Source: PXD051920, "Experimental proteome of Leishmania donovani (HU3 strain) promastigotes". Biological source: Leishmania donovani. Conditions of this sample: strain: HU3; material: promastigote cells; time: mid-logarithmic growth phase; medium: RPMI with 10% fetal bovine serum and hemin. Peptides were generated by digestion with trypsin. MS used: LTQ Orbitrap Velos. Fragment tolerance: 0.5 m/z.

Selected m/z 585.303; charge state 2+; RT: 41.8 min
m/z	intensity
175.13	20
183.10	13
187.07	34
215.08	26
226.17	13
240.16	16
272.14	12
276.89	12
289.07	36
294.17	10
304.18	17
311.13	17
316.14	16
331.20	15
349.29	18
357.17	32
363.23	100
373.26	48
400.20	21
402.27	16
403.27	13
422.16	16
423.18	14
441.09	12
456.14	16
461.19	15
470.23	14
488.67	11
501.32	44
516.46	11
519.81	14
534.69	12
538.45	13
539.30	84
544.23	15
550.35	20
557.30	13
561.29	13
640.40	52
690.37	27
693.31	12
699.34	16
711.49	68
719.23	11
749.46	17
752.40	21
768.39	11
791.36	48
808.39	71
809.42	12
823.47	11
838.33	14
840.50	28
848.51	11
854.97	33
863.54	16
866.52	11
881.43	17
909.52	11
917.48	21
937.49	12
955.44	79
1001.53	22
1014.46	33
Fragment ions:
mz,ion
175.13,y1+
187.07,a2+
215.08,b2+
272.14,y2-NH3+
289.07,y2+
402.27,y3+
539.30,y4+
640.40,y5+
711.49,y6+
768.39,b7+
840.50,y7+
881.43,b8+
937.49,y8-H2O+
955.44,y8+
Sequence: TLDEATHINR - confident
Calculated monoisotopic mass: 1168.5836 Da; Share of listed intensity explained: 32%; Bonds covered: 8 of 9; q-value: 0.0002; Measured neutral mass: 1168.591 Da; Order taken from the database: T1-L2